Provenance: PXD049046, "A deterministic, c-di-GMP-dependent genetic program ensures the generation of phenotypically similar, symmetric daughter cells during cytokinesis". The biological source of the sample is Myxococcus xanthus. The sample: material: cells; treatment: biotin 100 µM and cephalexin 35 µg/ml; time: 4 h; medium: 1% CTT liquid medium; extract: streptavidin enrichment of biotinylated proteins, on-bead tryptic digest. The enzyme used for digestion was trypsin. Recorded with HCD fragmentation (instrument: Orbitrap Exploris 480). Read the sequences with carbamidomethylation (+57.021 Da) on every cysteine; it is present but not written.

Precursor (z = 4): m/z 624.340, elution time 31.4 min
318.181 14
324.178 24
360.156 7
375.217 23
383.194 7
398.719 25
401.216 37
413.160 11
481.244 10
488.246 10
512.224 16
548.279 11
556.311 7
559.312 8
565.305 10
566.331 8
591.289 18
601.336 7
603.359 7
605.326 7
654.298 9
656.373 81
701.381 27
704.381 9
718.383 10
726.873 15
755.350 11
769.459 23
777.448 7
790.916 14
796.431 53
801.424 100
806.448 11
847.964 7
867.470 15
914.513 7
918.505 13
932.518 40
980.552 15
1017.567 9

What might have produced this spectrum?
SMGHVAATKPLPFDKIPLTWER 99%

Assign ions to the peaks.
PFD internal at 360.16, y6^2 at 401.22, b4 at 413.16, b5 at 512.22, b16^3 at 565.31, y4 at 591.29, PFDKI internal at 601.34, b7 at 654.30, y11^2 at 701.38, b14^2 at 726.87, b8 at 755.35, b15^2 at 790.92, y6 at 801.42, y13^2 at 806.45, y7 at 914.51

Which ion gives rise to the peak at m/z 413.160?
m/z 413.160 is identified as b4, representing the first 4 residues (SMGH), charge 1+.